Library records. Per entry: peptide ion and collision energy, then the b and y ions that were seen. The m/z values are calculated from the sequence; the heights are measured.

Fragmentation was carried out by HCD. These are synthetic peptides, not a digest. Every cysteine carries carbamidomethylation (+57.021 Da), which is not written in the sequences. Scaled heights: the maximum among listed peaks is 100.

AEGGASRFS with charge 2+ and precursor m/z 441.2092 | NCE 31
106.050	2	y1+
201.087	28	b2+
253.118	2	y2+
284.148	2	y5++
315.130	2	b4+
409.219	3	y3+
496.251	18	y4+
567.289	6	y5+
624.310	14	y6+
681.331	100	y7+
810.374	4	y8+

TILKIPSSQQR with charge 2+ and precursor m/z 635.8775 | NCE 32
175.119	3	y1+
215.139	20	b2+
303.178	2	y2+
328.223	8	b3+
351.680	3	y6++
408.222	2	y7++
456.318	6	b4+
472.270	3	y8++
518.268	1	y4+
528.812	6	y9++
569.402	19	b5+
605.300	3	y5+
702.353	100	y6+
815.437	26	y7+
943.532	12	y8+
1056.616	9	y9+

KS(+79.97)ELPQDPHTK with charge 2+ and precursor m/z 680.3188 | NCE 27
147.113	2	y1+
248.160	8	y2+
482.272	100	y4+
538.227	8	b4+
597.299	3	y5+
607.266	6	b10++
616.271	5	y10++
822.410	41	y7+
878.366	55	b7+
935.495	7	y8+
1064.537	7	y9+
1112.477	4	b9+
1231.535	4	y10+

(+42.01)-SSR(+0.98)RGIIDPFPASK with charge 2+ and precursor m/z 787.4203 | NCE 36
147.113	12	y1+
217.082	3	b2+
234.145	35	y2+
305.182	9	y3+
402.235	90	y4+
513.272	3	b9++
549.303	7	y5+
635.333	6	b11++
646.356	29	y6+
700.374	4	b6+
813.458	10	b7+
928.485	100	b8+
1172.606	27	b10+

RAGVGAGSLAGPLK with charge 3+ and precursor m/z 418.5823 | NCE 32
147.113	23	y1+
221.132	3	b5++
256.651	6	b6++
260.197	6	y2+
285.167	19	b3+
299.700	3	y6++
328.677	3	b8++
357.250	30	y3+
384.235	20	b4+
414.271	67	y4+
441.257	100	b5+
485.308	100	y5+
512.294	29	b6+
569.315	41	b7+
598.392	25	y6+
656.347	47	b8+
685.424	13	y7+
742.446	23	y8+
769.432	8	b9+
813.483	1	y9+
870.504	2	y10+
897.490	2	b11+

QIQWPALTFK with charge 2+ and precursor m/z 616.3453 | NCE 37
147.113	22	y1+
242.150	17	b2+
294.181	26	y2+
338.705	9	y6++
370.208	9	b3+
395.229	35	y3+
508.313	16	y4+
579.350	9	y5+
676.403	100	y6+
862.482	23	y7+
990.541	5	y8+

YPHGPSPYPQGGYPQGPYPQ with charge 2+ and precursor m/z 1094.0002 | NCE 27
147.076	6	y1+
244.129	100	y2+
407.193	3	y3+
504.245	8	y4+
561.267	21	y5+
639.289	7	b6+
701.315	4	b13++
749.841	2	b14++
786.378	54	y7+
813.870	4	b15++
842.381	12	b16++
890.908	7	b17++
899.405	17	b8+
949.441	3	y8+
963.942	4	y18++
972.439	26	b18++
1063.484	2	y10+
1124.516	7	b10+
1181.537	4	b11+
1238.559	8	b12+
1288.596	10	y12+
1401.622	63	b13+
1626.734	21	b15+
1683.755	18	b16+
1926.877	2	y18+
1943.871	16	b18+